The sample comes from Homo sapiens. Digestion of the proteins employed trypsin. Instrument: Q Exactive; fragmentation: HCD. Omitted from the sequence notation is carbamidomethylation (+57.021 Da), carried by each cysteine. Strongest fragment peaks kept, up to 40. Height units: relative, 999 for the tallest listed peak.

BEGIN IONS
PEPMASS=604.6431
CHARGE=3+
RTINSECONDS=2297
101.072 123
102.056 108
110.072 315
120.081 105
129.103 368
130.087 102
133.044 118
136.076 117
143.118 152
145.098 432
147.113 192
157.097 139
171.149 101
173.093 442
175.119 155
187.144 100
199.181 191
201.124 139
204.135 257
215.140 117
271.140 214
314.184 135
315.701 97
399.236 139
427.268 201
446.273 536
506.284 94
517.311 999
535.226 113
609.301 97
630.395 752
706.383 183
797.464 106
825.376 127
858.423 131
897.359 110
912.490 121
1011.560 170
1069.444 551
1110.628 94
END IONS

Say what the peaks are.
y1 147.113, y2 204.135, y3 446.273, y4 517.311, y5 630.395, y5(2+) 315.701, b2 173.093, b6 609.301, b8 825.376, b10 1069.444, b10(2+) 535.226, y1-18 129.103, y1-17 130.087, a2 145.098, int(AK[GG]) 314.184, int(LAK[GG]) 427.268, immonium E 102.056, immonium H 110.072

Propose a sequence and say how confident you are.
TAVEHATDEDILAK[GG]GK
Probability correct: 0.99

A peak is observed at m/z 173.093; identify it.
It is b2 at m/z 173.093: the first 2 residues (TA), charge 1+.